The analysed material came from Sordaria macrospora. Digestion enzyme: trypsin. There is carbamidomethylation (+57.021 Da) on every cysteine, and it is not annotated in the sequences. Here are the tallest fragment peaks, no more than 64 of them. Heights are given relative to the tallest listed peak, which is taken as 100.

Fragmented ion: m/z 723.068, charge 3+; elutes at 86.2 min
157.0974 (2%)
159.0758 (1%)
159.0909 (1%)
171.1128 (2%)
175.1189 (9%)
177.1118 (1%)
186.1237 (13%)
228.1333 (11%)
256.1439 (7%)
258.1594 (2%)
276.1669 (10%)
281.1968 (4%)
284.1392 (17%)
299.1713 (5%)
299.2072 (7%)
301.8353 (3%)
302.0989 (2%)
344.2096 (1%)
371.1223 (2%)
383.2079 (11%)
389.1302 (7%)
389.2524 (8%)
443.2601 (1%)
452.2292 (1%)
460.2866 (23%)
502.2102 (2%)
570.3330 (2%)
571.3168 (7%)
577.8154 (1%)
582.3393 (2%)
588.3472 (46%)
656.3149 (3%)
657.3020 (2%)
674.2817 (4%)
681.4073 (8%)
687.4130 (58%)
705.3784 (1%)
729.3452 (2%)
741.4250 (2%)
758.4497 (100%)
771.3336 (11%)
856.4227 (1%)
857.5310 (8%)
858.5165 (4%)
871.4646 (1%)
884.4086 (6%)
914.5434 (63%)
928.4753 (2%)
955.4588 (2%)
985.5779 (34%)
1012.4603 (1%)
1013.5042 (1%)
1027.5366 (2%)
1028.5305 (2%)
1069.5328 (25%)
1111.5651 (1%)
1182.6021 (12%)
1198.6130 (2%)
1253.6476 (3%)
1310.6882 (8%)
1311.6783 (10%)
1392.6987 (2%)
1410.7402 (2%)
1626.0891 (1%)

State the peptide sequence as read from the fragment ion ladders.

Taking the precursor at m/z 723.068 with its charge of 3+, we get a neutral mass of 2166.182 Da.

Series: y; read from: C-terminus; start: water plus a proton (19.018):
y1 175.1189: +156.1011 = R
y2 276.1669: +101.0480 = T
y3 389.2524: +113.0855 = L/I
y4 460.2866: +71.0342 = A
y5 588.3472: +128.0606 = Q
y6 687.4130: +99.0658 = V
y7 758.4497: +71.0367 = A
y8 857.5310: +99.0813 = V
y9 914.5434: +57.0124 = G
y10 985.5779: +71.0345 = A
Beyond the last y ion, up to the whole peptide (MH+): 1181.61 = unidentified residues

b ions in order from the N-terminus, measured from a proton (1.007):
b2 186.1237: +185.1164 = tentatively G + K, order unknown
b3 299.2072: +113.0835 = L/I
b5 582.3393: +283.1321 = tentatively P + W, order unknown
b6 681.4073: +99.0680 = V
b ion 1069.5328: +388.1255 = unidentified residues
b ion 1182.6021: +113.0693 = L/I
b ion 1253.6476: +71.0455 = A
b ion 1310.6882: +57.0406 = G

Result: [185.1164]L[283.1321]V[388.1255]LAGVAVQALTR, incomplete where a mass is shown. Each L may be isoleucine.

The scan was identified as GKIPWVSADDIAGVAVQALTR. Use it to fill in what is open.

185.1164 = GK (calculated 185.116)
283.1321 = PW (calculated 283.132)
388.1255 = SADD (calculated 388.123)
Calculated mass 2166.180 Da; observed 2166.182 Da.

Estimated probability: 99%
Peak annotations:
y7	758.45
y9	914.54
y6	687.41
y5	588.35
y10	985.58
b10	1069.53
y4	460.29
internal PW	284.14
b2	186.12
b11	1182.60
internal PWV	383.21
internal VQ	228.13
y2	276.17
y13-17	1311.68
y1	175.12
b13	1310.69
y3	389.25
y8	857.53
b6	681.41
b3	299.21
internal SADD	389.13
internal PW-28	256.14
y5-17	571.32
internal AVQ	299.17
b3-18	281.20
b12	1253.65
internal ADD	302.10
internal VA	171.11
b5	582.34
y5-18	570.33
y7-17	741.43
y2-18	258.16
internal GV	157.10
b14-17	1392.70
y6^2	344.21
internal SA	159.08
immonium W	159.09
b14^2	705.38
y4-17	443.26